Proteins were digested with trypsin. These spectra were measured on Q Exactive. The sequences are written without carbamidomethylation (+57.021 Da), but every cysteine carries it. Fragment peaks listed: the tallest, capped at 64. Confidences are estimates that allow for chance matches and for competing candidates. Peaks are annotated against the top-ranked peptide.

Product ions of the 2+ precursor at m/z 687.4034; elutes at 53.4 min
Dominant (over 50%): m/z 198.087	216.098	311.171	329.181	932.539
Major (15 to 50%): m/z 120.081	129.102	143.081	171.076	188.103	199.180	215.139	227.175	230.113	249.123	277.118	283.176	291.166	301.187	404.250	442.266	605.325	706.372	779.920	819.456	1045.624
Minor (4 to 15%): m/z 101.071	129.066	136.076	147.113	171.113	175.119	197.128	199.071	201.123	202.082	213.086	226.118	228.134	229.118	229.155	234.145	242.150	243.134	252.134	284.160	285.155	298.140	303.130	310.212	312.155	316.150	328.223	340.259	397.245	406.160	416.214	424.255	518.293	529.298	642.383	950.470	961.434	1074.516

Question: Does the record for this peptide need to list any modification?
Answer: Modifications to report: none.

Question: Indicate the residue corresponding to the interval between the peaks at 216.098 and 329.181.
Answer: For a gap of 113.083, the match is leucine or isoleucine (L/I), with residue mass 113.084.

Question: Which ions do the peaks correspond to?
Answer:
y1	147.113
y2	234.145
y3	291.166
y4	404.250
y5	518.293
y6	605.325
y7	706.372
y8	819.456
y9	932.539
y10	1045.624
b2	216.098
b3	329.181
b4	442.266
y1-H2O	129.102
b2-H2O	198.087
b2-NH3	199.071
b3-H2O	311.171
b3-NH3	312.155
b4-H2O	424.255
a2	188.103
a3	301.187
internal IG	171.113
internal TL-H2O	197.128
internal LI-CO	199.180
internal SN	202.082
internal TL	215.139
internal LI	227.175
internal NI	228.134
internal NIG	285.155
internal TSN	303.130
internal TLI-H2O	310.212
internal TLI	328.223
internal LII	340.259
internal LTSN	416.214

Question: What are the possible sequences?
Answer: NTLIILTSNIGSK (0.99)

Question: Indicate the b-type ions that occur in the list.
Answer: b2, b3 and b4.